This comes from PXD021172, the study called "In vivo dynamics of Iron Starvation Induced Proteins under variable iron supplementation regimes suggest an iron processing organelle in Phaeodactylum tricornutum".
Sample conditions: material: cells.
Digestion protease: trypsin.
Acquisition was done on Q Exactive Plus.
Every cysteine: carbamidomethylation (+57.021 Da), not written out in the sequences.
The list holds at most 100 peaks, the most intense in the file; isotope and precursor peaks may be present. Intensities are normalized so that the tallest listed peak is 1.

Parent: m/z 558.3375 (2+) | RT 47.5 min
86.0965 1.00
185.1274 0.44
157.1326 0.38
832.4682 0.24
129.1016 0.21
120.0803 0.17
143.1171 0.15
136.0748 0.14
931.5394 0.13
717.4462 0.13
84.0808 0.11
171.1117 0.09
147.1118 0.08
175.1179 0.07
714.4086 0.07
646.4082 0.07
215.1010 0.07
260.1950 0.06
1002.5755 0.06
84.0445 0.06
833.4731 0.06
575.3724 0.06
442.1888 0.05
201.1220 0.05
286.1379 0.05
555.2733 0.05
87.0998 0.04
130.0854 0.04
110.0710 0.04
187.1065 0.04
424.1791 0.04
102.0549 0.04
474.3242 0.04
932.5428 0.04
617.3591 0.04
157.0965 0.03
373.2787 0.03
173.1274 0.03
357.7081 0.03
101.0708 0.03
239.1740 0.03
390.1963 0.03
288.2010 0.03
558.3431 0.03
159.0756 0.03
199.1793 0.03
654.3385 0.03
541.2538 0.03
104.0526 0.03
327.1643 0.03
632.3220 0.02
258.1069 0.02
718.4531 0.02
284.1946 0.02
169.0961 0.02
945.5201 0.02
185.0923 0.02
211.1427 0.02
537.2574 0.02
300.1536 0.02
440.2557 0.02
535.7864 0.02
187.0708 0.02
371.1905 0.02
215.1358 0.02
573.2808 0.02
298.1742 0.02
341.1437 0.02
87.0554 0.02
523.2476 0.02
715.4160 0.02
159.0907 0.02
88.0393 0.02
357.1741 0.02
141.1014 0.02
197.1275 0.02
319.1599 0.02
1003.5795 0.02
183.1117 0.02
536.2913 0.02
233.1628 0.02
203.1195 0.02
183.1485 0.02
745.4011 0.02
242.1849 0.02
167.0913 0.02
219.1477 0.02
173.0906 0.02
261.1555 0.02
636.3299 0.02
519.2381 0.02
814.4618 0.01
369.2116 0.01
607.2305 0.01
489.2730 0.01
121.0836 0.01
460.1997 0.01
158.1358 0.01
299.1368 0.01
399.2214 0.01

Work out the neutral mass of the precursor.
Take the m/z, subtract 1.00728, multiply what remains by 2, and you get 1114.660 Da.

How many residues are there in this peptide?
11 amino acid residues.

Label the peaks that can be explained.
84.0808: K-NH3 immonium | 86.0965: L/I immonium | 87.0998: L/I immonium isotope | 88.0393: D immonium | 129.1016: y1-H2O | 130.0854: y1-NH3 | 143.1171: internal AV-CO | 147.1118: y1 | 157.1326: a2 | 158.1358: a2 isotope | 159.0756: internal DA-CO | 171.1117: internal AV | 173.0906: internal AT | 185.1274: b2 | 187.0708: internal DA | 187.1065: internal VD-CO | 197.1275: internal TI-H2O | 215.1010: internal VD | 215.1358: internal TI | 242.1849: y2-H2O | 258.1069: internal DAA | 260.1950: y2 | 284.1946: b3 | 286.1379: internal AVD | 357.1741: internal AVDA | 373.2787: y3 | 399.2214: b4 | 474.3242: y4 | 575.3724: y5 | 646.4082: y6 | 717.4462: y7 | 718.4531: y7 isotope | 814.4618: y8-H2O | 832.4682: y8 | 833.4731: y8 isotope | 931.5394: y9 | 932.5428: y9 isotope | 1002.5755: y10 | 1003.5795: y10 isotope

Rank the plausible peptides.
LAVDAATTILK [99%]